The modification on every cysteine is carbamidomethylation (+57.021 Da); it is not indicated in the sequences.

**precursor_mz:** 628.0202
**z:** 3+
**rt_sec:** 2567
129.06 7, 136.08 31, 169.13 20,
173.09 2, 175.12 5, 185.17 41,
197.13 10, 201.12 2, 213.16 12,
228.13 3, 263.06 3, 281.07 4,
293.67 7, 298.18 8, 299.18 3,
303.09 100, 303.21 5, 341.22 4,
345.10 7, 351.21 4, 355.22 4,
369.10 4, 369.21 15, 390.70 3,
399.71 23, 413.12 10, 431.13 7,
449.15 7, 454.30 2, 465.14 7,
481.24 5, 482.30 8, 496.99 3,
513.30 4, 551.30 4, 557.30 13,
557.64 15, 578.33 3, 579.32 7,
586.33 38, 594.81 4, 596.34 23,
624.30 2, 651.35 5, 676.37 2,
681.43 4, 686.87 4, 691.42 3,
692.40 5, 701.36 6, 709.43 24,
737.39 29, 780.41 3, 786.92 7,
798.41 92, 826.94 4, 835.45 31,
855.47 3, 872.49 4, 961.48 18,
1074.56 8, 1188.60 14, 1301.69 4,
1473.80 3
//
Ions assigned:
y1 +R: 175.12
y2 +K: 303.21
y5 +GPE: 586.33
y5(2+): 293.67
y6 +D: 701.36
y7 +P: 798.41
y7(2+): 399.71
y8 +Y: 961.48
y8(2+): 481.24
y9 +L: 1074.56
y10 +N: 1188.60
y10(2+): 594.81
y11 +I: 1301.69
y11(2+): 651.35
y12(2+) +A: 686.87
y13(2+) +T: 737.39
y14(2+) +V: 786.92
y15(2+) +P: 835.45
y15(3+): 557.30
b2 +VI: 213.16
y7-H2O: 780.41
y7-H2O(2+): 390.70
y15-NH3(2+): 826.94
a2: 185.17
internal PV-CO: 169.13
internal TA: 173.09
internal PV: 197.13
internal VT: 201.12
internal IN: 228.13
internal PVT: 298.18
internal INL: 341.22
internal PVTA: 369.21
internal PVTAI: 482.30
internal PVTAIN: 596.34
internal PDGPEK: 624.30
imm. Y: 136.08
y15(3+) 13C: 557.64
Likeliest peptide: VIPVTAINLYPDGPEKR
Estimated confidence: 0.99
PTMs: none
Calculated mass: 1881.0360 Da
Error: +1.5 ppm
Intensity explained: 69%
Bond coverage: 13 of 16
Protein match: Glycoprotein integral membrane protein 1 (GINM1, Q9NU53)
Protein positions: 304-320
Taxon: Homo sapiens

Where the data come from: Biological source: Homo sapiens. Fragment ions were generated by HCD.